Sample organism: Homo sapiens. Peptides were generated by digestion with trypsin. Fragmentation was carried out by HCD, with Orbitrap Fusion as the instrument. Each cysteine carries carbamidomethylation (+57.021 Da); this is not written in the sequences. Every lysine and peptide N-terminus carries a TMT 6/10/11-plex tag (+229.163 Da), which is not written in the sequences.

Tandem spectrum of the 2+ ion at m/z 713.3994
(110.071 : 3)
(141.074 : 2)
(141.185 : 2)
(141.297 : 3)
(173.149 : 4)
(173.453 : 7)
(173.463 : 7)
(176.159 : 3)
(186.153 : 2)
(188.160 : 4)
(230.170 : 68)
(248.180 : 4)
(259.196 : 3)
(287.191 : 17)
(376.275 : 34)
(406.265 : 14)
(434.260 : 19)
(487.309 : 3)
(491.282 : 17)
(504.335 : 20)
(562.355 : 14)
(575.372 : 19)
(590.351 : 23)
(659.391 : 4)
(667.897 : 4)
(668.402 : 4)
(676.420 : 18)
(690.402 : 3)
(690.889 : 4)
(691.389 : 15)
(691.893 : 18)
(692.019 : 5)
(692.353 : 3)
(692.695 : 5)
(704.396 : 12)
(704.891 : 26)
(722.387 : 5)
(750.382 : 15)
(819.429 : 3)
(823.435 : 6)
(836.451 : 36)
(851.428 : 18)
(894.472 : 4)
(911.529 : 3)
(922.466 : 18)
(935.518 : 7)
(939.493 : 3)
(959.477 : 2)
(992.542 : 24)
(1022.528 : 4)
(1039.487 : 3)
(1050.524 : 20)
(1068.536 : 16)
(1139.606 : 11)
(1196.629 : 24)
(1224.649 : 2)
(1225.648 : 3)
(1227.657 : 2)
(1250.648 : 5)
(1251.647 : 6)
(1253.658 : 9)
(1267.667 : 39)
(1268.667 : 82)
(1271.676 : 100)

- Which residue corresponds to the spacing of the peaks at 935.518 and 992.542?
  They sit 57.024 apart, and that matches glycine (G) (residue mass 57.021).

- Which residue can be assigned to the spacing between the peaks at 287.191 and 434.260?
  The spacing of 147.069 matches phenylalanine (F), whose residue mass is 147.068.

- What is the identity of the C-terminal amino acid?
  K = lysine.

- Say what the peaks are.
  cleaved tag 230.170, a1+ 259.196, b1+ 287.191, y1+ 376.275, a2+ 406.265, b2+ 434.260, y2-NH3+ 487.309, b3+ 491.282, y2+ 504.335, a4+ 562.355, y3+ 575.372, b4+ 590.351, y4-NH3+ 659.391, y4+ 676.420, prec-H2O++ 704.396, prec-NH3++ 704.891, a5+ 722.387, b5+ 750.382, y5-NH3+ 819.429, a6+ 823.435, y5+ 836.451, b6+ 851.428, a7+ 894.472, b7+ 922.466, y6+ 935.518, y7+ 992.542, a8+ 1022.528, b8+ 1050.524, y8+ 1139.606

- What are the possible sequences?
  1. GFGVCTAQK	0.99

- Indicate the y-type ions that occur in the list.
  y1, y2, y3, y4, y5, y6, y7 and y8.

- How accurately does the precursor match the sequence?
  Using the theoretical m/z of 713.3999, one obtains an error of -0.6 ppm.

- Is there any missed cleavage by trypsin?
  Zero.